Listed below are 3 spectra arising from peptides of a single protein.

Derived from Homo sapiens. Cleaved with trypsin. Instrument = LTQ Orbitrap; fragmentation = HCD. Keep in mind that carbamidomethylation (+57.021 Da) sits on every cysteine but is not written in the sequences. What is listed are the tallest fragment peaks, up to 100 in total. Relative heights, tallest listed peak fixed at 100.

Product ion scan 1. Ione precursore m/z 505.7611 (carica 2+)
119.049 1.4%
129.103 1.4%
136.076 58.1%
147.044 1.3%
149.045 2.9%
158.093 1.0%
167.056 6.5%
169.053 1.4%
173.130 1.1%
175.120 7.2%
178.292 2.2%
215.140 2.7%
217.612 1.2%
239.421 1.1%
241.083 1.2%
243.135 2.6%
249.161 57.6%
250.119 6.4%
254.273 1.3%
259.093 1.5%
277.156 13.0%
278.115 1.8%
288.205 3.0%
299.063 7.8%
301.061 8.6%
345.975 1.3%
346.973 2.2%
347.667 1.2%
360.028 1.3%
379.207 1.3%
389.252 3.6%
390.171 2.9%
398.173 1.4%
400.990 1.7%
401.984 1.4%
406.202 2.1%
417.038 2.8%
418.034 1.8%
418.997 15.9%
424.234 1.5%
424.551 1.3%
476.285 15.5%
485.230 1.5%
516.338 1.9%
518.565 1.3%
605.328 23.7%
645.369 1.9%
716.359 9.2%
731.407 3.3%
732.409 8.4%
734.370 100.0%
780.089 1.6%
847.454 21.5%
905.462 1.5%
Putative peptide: YLEESTIR
Est. probability: 0.99
Peaks accounted for:
175.120 y(1)
288.205 y(2)
389.252 y(3)
476.285 y(4)
605.328 y(5)
734.370 y(6)
847.454 y(7)
424.234 y(7)^2
277.156 b(2)
406.202 b(3)
158.093 y(1)-NH3
716.359 y(6)-H2O
249.161 a(2)
215.140 int TI
241.083 int EE-H2O
243.135 int LE
259.093 int EE
136.076 Y immonium

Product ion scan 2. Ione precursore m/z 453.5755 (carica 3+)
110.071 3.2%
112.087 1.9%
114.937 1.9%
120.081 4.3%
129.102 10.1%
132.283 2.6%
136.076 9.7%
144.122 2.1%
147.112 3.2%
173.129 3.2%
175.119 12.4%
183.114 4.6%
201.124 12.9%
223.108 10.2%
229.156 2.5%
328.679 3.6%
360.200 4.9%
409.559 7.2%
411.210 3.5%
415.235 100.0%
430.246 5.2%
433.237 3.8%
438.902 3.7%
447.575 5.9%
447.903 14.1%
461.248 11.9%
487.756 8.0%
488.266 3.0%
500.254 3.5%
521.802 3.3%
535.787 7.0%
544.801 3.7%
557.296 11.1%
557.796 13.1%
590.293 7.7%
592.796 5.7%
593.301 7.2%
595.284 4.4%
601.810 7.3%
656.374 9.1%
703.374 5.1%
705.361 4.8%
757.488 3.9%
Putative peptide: DLRDRLETANR
Est. probability: 0.99
Peaks accounted for:
175.119 y(1)
360.200 y(3)
461.248 y(4)
590.293 y(5)
703.374 y(6)
430.246 y(7)^2
487.756 y(8)^2
415.235 y(10)^3
500.254 b(4)
328.679 b(5)^2
535.787 b(9)^2
592.796 b(10)^2
557.296 y(9)-NH3^2
201.124 a(2)
447.575 parent-H2O^3
447.903 parent-NH3^3
112.087 R-NH3 immonium
557.796 y(9)-NH3^2 13C
593.301 b(10)^2 13C

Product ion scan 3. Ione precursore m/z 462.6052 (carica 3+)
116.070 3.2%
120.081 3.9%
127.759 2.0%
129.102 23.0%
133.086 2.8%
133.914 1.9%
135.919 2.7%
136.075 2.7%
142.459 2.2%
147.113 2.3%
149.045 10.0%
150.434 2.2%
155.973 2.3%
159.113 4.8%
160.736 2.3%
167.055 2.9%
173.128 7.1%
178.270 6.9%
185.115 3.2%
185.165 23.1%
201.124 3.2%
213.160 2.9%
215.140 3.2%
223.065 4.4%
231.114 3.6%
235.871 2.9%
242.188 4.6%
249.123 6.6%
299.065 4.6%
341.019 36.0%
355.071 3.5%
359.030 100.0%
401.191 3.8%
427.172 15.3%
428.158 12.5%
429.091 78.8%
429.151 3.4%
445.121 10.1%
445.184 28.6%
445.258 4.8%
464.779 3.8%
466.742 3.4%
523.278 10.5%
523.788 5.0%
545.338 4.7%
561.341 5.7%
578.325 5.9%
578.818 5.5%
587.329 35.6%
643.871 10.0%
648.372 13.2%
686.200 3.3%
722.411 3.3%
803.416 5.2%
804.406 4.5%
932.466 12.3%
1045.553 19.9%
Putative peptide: VIKLEEELREK
Est. probability: 0.99
Peaks accounted for:
147.113 y(1)
545.338 y(4)
803.416 y(6)
932.466 y(7)
466.742 y(7)^2
1045.553 y(8)
523.278 y(8)^2
587.329 y(9)^2
643.871 y(10)^2
213.160 b(2)
129.102 y(1)-H2O
578.325 y(9)-H2O^2
578.818 y(9)-NH3^2
185.165 a(2)

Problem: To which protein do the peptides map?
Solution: Angiomotin-like protein 1 (AMOTL1, Q8IY63).

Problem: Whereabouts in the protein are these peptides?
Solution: DLRDRLETANR (517-527), VIKLEEELREK (592-602), YLEESTIR (691-698).

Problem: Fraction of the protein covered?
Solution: The sequence coverage is 30 of 956 residues, equal to 3%.